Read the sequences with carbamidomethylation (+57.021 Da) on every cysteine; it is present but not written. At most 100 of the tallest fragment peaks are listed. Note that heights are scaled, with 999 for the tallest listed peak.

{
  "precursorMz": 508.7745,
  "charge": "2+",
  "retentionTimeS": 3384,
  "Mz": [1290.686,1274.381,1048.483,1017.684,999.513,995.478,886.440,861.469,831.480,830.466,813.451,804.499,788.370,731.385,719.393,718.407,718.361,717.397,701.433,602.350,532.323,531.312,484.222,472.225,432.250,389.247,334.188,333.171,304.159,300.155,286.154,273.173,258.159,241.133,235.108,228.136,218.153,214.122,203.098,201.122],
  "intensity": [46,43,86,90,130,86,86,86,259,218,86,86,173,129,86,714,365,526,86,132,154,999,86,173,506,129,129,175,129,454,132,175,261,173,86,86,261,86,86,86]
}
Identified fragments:
m/z 201.122: y2-NH3+
m/z 218.153: y2+
m/z 258.159: internal-WV-CO
m/z 286.154: internal-WV
m/z 300.155: b3+
m/z 333.171: y3+
m/z 432.250: y4+
m/z 531.312: y5+
m/z 717.397: y6+
m/z 813.451: y7-NH3+
m/z 830.466: y7+
Proposed peptide: DALWVVDAK
Assignment confidence: confident, 99%
PTMs: none
Share of listed intensity explained: 47%
Cleavages seen: 6 of 8
From protein: Sterol carrier protein 2 (scp2a, A0A8K9X829)
Position in protein: 503-511
Taxon: Oncorhynchus mykiss
Precursor neutral mass: 1015.534 Da
Stretches of unproven order: D1-A2, A8-K9

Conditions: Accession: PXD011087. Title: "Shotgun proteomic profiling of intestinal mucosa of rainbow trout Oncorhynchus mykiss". Material from Oncorhynchus mykiss was analysed. Conditions of this sample: material: posterior intestinal mucosa; treatment: Yersinia ruckeri biotype 1 (CSF007-82) bath exposure; time: 3 days post exposure; extract: FASP tryptic digest. Proteolysis: trypsin. Measurements were performed with TripleTOF 5600 as the instrument.